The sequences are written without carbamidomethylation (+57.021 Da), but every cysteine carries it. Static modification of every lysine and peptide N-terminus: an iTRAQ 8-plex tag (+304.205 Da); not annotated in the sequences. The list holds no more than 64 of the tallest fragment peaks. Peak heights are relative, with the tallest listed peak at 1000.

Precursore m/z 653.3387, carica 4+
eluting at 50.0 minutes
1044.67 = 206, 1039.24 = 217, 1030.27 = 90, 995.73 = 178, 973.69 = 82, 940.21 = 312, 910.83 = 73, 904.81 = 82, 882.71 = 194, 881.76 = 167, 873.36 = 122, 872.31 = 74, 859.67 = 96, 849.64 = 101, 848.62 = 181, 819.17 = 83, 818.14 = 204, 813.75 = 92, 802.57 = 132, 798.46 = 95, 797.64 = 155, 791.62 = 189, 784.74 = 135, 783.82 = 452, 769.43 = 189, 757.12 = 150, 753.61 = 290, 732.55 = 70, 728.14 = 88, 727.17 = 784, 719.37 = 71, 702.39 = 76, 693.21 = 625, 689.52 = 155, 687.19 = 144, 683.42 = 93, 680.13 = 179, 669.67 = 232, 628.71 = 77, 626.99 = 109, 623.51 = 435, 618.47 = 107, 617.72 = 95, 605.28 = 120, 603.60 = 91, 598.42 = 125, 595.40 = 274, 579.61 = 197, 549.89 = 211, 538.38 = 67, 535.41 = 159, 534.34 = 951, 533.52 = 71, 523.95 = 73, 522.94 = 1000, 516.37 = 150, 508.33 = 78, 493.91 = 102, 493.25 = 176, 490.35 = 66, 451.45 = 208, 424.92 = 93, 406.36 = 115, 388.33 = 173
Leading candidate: TQPTDEEM(ox)LFIYSHFK
Confidence: very high
Formula: C105[13C]14H180N26[15N]2O35S
Backbone bonds with an ion: 12 of 15
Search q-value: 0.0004
Neutral mass: 2609.326 Da
Order taken from the database: P3-T4, Y12-H14
Ion assignments: 406.36 is b1; 451.45 is y1; 516.37 is b2-H2O; 534.34 is b2; 535.41 is b2+i; 598.42 is y2; 623.51 is y7(2+); 626.99 is b8(2+) or y12(3+); 680.13 is y8(2+); 683.42 is b9(2+); 693.21 is y14(3+); 732.55 is b4; 753.61 is y9(2+); 757.12 is b10(2+); 813.75 is b11(2+); 818.14 is y10(2+); 882.71 is y11(2+); 940.21 is y12(2+); 1039.24 is y14(2+)

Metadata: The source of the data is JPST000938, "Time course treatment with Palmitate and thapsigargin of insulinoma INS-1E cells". organism=Rattus rattus. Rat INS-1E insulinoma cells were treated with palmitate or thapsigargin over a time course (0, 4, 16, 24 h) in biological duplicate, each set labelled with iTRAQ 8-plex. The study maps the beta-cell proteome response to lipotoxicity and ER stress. Recorded for this sample: material: INS-1E insulinoma cells; strain: INS-1E. Proteins were subjected to digestion with trypsin. Recorded with CID fragmentation (instrument: LTQ Orbitrap Velos). The fragment scans are low resolution (about ±0.5 m/z).